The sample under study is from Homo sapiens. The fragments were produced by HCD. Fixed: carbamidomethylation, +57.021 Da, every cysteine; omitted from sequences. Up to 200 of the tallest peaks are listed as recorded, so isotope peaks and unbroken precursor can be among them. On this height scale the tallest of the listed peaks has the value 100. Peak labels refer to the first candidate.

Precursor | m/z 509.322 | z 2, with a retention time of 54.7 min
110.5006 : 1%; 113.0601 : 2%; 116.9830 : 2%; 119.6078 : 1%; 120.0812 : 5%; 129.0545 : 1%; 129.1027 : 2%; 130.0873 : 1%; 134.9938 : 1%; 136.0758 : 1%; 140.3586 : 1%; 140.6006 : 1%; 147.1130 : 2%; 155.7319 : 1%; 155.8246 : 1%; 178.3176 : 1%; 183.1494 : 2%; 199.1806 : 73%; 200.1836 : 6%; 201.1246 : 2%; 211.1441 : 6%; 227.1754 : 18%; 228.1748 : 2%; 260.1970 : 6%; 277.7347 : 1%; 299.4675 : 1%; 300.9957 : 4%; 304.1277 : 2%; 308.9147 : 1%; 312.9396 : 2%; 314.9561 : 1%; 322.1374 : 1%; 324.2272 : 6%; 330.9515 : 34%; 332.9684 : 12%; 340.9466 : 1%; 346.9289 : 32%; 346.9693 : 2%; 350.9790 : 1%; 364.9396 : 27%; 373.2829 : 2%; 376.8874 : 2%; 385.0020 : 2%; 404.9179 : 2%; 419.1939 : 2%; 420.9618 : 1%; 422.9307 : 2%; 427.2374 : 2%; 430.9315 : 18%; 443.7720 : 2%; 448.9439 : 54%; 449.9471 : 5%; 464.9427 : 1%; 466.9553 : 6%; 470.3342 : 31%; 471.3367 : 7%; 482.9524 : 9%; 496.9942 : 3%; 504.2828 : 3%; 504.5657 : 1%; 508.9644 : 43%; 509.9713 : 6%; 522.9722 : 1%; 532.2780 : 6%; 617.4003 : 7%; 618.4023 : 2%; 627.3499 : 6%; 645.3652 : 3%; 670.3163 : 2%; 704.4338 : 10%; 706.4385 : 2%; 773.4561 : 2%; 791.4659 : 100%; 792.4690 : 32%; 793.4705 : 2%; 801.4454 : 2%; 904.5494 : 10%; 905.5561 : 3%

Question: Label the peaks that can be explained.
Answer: 791.4659 y7, 199.1806 a2, 792.4690 y7 isotope, 470.3342 y4, 227.1754 b2, 904.5494 y8, 704.4338 y6, 471.3367 y4 isotope, 617.4003 y5, 260.1970 y2, 627.3499 b6-H2O, 211.1441 int(PL), 324.2272 int(PLL), 200.1836 a2 isotope, 120.0812 immonium F, 905.5561 y8 isotope, 645.3652 b6, 129.1027 y1-H2O, 373.2829 y3, 183.1494 int(PL-CO), 147.1130 y1, 773.4561 y7-H2O, 304.1277 int(SSF-H2O), 443.7720 y8-H2O++, 793.4705 y7 2nd isotope, 618.4023 y5 isotope, 201.1246 int(IS), 419.1939 int(SSFP), 322.1374 int(SSF), 130.0873 y1-NH3

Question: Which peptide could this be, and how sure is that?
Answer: LISSFPLLK
Confidence: very high, 99%

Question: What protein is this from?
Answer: Glutathione S-transferase A1 (GSTA1, P08263), residues 174 to 182 (not unique: other genes encoding it, 2).

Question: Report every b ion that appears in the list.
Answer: b2 and b6.